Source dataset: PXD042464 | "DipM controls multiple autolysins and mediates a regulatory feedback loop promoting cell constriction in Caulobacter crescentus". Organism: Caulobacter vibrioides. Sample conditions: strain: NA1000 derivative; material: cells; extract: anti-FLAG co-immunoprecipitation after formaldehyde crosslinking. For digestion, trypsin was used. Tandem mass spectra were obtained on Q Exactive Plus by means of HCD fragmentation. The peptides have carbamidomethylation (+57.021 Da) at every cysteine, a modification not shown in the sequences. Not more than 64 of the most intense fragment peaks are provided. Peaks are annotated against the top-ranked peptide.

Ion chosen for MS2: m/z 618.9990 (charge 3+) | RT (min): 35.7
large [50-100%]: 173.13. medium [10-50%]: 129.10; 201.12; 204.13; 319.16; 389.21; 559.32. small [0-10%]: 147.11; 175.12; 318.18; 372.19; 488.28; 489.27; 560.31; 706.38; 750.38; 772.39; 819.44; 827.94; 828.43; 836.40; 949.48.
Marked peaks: y1 +K 147.11 | y2 +G 204.13 | y3 +N 318.18 | y4 +A 389.21 | y5 +V 488.28 | y6 +A 559.32 | y7 +F 706.38 | y16 2+ 827.94 | b2 +TV 201.12 | y1-H2O 129.10 | y4-NH3 372.19 | a2 173.13 | y16 2+ isotope 828.43
Ranked matches:
- TVISANHQANLFAVANGK (confidence 90%)
PTMs: none
Molecular formula: C81H131N25O25
Calculated mass: 1853.9748 Da
Precursor mass error: +0.2 ppm
Explained intensity: 84%
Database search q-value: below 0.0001
Organism: Caulobacter vibrioides
Observed mass: 1853.975 Da
Order not fixed by the main ion series: T1-V2, I3-L11